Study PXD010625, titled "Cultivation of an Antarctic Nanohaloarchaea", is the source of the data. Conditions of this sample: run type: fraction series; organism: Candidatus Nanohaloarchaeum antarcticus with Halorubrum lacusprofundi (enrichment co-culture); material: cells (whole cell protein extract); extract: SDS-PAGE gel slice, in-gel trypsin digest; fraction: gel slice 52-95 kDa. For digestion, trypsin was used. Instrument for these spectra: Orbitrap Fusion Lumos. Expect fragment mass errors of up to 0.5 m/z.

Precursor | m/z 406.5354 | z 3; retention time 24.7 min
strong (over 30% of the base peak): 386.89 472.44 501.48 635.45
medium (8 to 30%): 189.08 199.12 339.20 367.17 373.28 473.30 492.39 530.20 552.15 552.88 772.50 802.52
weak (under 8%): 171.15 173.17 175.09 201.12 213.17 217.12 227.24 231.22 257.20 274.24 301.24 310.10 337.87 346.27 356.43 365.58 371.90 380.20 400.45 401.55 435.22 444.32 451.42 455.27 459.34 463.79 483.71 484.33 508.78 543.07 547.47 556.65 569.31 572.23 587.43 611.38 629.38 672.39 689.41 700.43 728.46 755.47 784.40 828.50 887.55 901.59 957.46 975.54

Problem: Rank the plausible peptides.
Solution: DTGGDHYVVVR
Match confidence: high

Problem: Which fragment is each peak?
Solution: {"175.09": "y1", "189.08": "a2", "199.12": "b2-H2O", "217.12": "b2", "373.28": "y3", "386.89": "y6++", "444.32": "y7++", "472.44": "y4", "473.30": "y4 iso1", "492.39": "y9-H2O++", "501.48": "y9++", "552.15": "y10++", "635.45": "y5", "772.50": "y6", "887.55": "y7"}